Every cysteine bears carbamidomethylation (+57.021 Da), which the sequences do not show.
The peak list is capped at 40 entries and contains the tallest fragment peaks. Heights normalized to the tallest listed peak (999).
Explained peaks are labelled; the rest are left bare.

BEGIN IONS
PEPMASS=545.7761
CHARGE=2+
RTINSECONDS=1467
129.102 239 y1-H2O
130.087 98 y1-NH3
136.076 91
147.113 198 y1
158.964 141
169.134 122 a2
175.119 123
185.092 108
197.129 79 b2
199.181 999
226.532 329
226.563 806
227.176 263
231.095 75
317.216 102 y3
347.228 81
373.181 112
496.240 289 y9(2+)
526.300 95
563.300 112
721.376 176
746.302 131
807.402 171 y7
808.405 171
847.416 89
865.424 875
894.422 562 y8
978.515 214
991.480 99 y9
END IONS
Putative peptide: VPSTEMEAVK
Posterior probability: 99%
Modified residues: none | Formula: C46H79N11O17S | Monoisotopic mass: 1089.5376 Da | Matched intensity: 28%
Apparently also in the isolation window: LLGSSASEVTK, charge 2, m/z 546.30; its peaks: 227.176: b2, 347.228: y3, 563.300: y5, 721.376: y7, 808.405: y8, 865.424: y9, 978.515: y10

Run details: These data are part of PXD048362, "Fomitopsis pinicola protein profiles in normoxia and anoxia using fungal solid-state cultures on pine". Species: Fomitopsis pinicola. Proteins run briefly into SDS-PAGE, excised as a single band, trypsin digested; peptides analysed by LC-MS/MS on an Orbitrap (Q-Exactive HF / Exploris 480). Proteins were cut into peptides with trypsin. The measurements were made on Orbitrap Exploris 480.